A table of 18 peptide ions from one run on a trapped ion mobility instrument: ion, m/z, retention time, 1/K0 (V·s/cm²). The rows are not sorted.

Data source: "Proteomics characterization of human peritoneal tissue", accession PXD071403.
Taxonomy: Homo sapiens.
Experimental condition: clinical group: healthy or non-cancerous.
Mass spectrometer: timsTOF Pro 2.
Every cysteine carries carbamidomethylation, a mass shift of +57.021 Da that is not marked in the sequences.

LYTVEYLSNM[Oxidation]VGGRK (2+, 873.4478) RT 43.5 min; 1/K0 = 1.083
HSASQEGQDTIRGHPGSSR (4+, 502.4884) RT 5.0 min; 1/K0 = 0.816
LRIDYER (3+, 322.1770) RT 16.5 min; 1/K0 = 0.694
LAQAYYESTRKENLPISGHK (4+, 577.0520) RT 20.4 min; 1/K0 = 0.819
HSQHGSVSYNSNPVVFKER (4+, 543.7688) RT 15.1 min; 1/K0 = 0.848
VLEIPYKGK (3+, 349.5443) RT 23.4 min; 1/K0 = 0.690
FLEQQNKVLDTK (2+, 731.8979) RT 21.3 min; 1/K0 = 1.034
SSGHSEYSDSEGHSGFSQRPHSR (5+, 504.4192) RT 5.7 min; 1/K0 = 0.792
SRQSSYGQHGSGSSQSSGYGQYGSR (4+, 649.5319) RT 7.3 min; 1/K0 = 0.916
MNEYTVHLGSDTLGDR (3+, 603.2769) RT 37.6 min; 1/K0 = 0.794
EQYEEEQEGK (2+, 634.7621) RT 5.7 min; 1/K0 = 0.916
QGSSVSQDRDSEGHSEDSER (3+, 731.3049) RT 4.5 min; 1/K0 = 0.877
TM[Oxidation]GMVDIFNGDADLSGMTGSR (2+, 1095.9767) RT 68.3 min; 1/K0 = 1.203
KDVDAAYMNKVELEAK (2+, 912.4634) RT 28.2 min; 1/K0 = 1.121
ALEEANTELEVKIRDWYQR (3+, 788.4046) RT 59.3 min; 1/K0 = 1.003
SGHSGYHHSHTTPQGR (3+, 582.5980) RT 1.6 min; 1/K0 = 0.802
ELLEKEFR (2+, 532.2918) RT 23.3 min; 1/K0 = 0.884
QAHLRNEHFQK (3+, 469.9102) RT 4.4 min; 1/K0 = 0.763